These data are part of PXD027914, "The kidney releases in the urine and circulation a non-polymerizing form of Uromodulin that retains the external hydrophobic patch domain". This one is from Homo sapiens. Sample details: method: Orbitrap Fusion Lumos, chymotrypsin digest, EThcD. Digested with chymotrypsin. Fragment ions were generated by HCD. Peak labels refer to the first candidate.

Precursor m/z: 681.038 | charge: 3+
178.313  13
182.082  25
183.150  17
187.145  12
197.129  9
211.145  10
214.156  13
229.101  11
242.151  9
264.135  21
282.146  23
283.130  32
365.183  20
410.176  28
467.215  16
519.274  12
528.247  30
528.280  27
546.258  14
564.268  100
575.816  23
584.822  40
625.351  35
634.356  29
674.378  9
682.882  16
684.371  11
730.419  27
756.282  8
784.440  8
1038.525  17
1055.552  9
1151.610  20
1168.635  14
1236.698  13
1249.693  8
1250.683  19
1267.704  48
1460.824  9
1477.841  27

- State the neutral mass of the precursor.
  2040.092 Da, from (m/z − 1.00728) × 3.

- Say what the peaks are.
  182.082	y1 +Y
283.130	y2 +T
467.215	y4 +PS
564.268	y5 +P
242.151	b2 +QL
1055.552	b9
528.280	b9++
1168.635	b10 +L
584.822	b10++
1267.704	b11 +V
634.356	b11++
682.882	b12++ +P
1477.841	b13 +L
546.258	y5-H2O
1038.525	b9-NH3
519.274	b9-H2O++
1151.610	b10-NH3
575.816	b10-H2O++
1249.693	b11-H2O
1250.683	b11-NH3
625.351	b11-H2O++
1460.824	b13-NH3
730.419	b13-H2O++
214.156	a2
183.150	internal PL-CO
197.129	internal VP
211.145	internal PL
264.135	internal PPS-H2O
282.146	internal PPS

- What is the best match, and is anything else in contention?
  QLEEISRAQLVPLPPSTY
Posterior probability: 99%

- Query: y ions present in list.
  y1, y2, y4 and y5.

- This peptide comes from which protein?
  Alpha-2-HS-glycoprotein (AHSG, P02765), residues 181 to 198.

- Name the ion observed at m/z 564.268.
  The signal at m/z 564.268 corresponds to y5, namely the last 5 residues (PPSTY), charge 1+.

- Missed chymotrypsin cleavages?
  The number of missed sites is 2: after L2 and L10.